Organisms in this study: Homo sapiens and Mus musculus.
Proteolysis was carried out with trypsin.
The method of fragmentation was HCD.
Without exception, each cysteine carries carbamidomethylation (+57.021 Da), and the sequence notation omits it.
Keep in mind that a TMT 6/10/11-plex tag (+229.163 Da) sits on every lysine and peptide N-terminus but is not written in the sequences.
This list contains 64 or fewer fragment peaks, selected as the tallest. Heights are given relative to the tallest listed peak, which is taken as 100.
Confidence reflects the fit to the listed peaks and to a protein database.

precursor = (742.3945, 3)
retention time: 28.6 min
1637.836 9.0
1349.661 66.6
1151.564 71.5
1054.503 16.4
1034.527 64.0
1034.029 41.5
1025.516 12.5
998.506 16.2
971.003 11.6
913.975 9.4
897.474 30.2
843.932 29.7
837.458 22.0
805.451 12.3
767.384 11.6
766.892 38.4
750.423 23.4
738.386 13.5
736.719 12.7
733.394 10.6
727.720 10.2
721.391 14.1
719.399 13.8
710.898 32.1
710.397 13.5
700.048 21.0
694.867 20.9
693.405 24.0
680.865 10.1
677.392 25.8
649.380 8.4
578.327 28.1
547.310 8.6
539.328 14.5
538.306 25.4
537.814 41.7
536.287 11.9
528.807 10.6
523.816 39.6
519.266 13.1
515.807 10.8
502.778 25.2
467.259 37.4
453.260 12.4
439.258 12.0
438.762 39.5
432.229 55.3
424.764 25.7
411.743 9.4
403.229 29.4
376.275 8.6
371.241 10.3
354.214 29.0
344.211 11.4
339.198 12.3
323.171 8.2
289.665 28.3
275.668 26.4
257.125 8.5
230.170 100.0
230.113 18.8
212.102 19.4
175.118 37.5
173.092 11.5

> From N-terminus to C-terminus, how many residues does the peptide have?
18 residues in total.

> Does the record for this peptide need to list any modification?
No modification to report.

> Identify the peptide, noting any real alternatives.
SDSKPTPGCSGPGPAPVR (99%)

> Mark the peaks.
y1 175.118, y3 371.241, y5 539.328, y7 693.405, y8 750.423, y9 837.458, y11 1054.503, y12 1151.564, y14 1349.661, y16^2+ 897.474, b2 432.229, b3 519.266, b4^2+ 438.762, b6^2+ 537.814, b9^2+ 694.867, b10^2+ 738.386, b11^2+ 766.892, b13^2+ 843.932, y3-NH3 354.214, y8-NH3 733.394, b6-H2O^2+ 528.807, precursor-NH3^3+ 736.719, internal-GPG 212.102, internal-PGPA 323.171, intact tag 230.170

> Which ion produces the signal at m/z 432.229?
m/z 432.229 is labelled b2, which refers to the first 2 residues (SD), charge 1+.